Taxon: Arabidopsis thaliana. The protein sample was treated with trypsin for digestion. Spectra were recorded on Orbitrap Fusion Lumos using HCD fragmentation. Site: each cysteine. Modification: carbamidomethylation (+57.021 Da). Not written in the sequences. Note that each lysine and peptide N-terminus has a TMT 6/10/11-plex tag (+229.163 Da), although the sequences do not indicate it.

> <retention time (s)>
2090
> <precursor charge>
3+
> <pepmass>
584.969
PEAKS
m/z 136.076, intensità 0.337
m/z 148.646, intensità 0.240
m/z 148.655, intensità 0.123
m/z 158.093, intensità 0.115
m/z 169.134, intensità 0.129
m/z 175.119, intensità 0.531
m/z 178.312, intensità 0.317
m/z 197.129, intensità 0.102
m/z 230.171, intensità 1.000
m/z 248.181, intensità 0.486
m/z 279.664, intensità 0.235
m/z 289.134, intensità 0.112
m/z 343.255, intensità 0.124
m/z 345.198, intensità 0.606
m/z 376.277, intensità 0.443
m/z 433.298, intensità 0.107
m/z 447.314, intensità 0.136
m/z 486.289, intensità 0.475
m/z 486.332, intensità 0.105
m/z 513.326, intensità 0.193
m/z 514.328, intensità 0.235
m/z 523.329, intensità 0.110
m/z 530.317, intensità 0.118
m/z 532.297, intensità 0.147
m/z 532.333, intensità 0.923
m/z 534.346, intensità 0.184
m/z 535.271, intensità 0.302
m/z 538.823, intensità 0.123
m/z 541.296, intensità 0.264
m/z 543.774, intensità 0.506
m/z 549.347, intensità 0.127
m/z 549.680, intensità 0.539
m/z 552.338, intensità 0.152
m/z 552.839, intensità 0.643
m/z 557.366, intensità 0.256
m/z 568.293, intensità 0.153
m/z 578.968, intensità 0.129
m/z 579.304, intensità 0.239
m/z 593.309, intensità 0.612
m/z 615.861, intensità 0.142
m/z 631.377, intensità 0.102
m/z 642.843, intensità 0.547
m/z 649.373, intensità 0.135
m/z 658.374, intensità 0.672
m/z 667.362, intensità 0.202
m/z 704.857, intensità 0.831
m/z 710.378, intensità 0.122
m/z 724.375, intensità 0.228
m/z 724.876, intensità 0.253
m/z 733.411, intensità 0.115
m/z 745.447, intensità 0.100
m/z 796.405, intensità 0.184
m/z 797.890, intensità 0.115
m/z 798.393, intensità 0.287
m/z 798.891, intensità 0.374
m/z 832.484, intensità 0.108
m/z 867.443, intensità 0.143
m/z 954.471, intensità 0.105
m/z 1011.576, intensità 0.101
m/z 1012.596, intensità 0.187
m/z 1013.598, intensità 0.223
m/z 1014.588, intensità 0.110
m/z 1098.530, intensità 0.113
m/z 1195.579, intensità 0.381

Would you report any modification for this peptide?
Yes, specifically deamidation on N1.

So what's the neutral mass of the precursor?
The expression (m/z − 1.00728) × 3 evaluates to 1751.885 Da.

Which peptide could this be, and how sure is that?
N(+0.98)GRPSGSAEVVYMR (firm)

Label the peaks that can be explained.
175.119 → y1 +R
568.293 → y4 +VYM
667.362 → y5 +V
796.405 → y6 +E
867.443 → y7 +A
954.471 → y8 +S
1098.530 → y10 +SG
1195.579 → y11 +P
704.857 → y13 2+ +GR
345.198 → b1 +N(+0.98)
279.664 → b3 2+ +GR
543.774 → b9 2+
593.309 → b10 2+ +V
642.843 → b11 2+ +V
724.375 → b12 2+ +Y
158.093 → y1-NH3
289.134 → y2-NH3
541.296 → b3-NH3
578.968 → p-H2O 3+
136.076 → Imm-Y
230.171 → whole tag
579.304 → p-H2O 3+ isotope
724.876 → b12 2+ isotope

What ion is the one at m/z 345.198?
The ion at m/z 345.198 is b1, corresponding to the first residue (N), charge 1+.

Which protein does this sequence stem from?
THO complex subunit 4C (ALY3, Q94EH8), residues 143 to 156; the same sequence is also encoded elsewhere (other genes: 4).

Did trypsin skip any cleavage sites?
It has none.